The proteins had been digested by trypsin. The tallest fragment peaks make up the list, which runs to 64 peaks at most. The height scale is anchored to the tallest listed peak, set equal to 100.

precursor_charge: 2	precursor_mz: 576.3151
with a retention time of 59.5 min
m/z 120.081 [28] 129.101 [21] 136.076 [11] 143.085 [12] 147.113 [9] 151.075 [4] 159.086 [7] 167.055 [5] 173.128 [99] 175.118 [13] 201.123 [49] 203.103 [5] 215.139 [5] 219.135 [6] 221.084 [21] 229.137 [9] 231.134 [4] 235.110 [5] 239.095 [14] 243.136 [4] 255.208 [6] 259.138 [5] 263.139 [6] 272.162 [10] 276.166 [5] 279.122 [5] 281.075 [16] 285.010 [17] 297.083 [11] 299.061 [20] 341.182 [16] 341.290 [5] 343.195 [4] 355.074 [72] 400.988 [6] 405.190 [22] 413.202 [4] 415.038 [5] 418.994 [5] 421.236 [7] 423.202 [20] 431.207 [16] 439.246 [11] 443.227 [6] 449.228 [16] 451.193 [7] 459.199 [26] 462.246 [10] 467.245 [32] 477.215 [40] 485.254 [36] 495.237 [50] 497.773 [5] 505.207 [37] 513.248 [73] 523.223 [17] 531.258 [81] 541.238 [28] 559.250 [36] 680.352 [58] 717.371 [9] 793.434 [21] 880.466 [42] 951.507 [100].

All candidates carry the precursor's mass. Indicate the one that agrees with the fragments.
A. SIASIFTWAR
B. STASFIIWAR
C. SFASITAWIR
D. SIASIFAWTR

SIASIFAWTR, choice D. Matching the b and y ions to the spectrum gives 7 for A, 1 for B, 2 for C and 9 for D.

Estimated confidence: high, 99%
Labelled peaks: 120.081 -> imm F | 173.128 -> a2 | 175.118 -> y1 | 201.123 -> b2 | 259.138 -> y2-NH3 | 272.162 -> b3 | 276.166 -> y2 | 341.182 -> b4-H2O | 405.190 -> internal-FAW | 462.246 -> y3 | 467.245 -> y8-H2O++ | 680.352 -> y5 | 793.434 -> y6 | 880.466 -> y7 | 951.507 -> y8